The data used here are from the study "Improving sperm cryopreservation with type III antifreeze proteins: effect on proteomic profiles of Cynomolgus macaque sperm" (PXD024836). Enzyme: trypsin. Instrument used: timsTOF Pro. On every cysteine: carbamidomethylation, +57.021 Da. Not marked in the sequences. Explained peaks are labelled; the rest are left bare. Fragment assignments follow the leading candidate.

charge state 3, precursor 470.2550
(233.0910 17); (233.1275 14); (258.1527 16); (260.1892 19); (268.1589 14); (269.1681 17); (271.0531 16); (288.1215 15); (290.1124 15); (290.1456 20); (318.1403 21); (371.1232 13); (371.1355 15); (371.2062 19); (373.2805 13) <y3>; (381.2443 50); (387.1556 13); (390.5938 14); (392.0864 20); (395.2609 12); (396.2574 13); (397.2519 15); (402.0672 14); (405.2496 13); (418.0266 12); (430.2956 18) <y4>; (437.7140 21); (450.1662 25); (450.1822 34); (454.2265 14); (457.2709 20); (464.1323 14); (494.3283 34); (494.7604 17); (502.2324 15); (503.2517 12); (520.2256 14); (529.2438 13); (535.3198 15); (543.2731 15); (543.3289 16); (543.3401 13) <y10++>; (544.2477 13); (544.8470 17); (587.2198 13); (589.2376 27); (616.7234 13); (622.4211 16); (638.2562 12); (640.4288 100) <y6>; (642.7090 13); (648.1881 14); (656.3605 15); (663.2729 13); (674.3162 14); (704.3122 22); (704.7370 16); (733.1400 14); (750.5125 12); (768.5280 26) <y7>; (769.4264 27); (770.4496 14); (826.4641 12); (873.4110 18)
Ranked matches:
1. YCGPYKPLGILK | high, 90%
Mods: only the fixed ones; Chemical formula: C67H105N15O16S; Error: -10.8 ppm; Neutral mass: 1407.743 Da